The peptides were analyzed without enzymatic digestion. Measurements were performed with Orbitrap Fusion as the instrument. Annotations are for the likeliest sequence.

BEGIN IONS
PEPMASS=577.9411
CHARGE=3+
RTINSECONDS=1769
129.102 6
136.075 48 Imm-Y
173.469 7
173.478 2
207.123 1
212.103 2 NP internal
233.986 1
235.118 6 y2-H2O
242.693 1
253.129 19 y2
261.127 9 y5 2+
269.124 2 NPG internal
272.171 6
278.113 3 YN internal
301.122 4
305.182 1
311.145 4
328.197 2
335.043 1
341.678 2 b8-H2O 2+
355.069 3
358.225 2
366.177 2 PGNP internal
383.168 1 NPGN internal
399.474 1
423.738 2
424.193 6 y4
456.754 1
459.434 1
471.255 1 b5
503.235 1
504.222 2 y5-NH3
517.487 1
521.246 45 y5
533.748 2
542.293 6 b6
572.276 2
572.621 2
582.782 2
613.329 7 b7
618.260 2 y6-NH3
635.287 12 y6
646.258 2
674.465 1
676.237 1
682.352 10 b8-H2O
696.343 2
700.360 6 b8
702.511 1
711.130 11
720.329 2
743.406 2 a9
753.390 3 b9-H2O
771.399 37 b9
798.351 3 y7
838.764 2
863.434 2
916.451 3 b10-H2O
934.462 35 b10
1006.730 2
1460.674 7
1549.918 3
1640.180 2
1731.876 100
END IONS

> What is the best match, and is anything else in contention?
KAAEAAASAYYNPGNPH, probability 99%

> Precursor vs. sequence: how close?
Calculated m/z: 577.9410; error: +0.1 ppm.

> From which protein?
WW domain-binding protein 2 (WBP2, Q969T9), residues 222 to 238.

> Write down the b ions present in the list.
b5, b6, b7, b8, b9 and b10.

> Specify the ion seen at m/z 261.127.
The peak at m/z 261.127 is assigned to y5 2+, which represents the last 5 residues (PGNPH), charge 2+.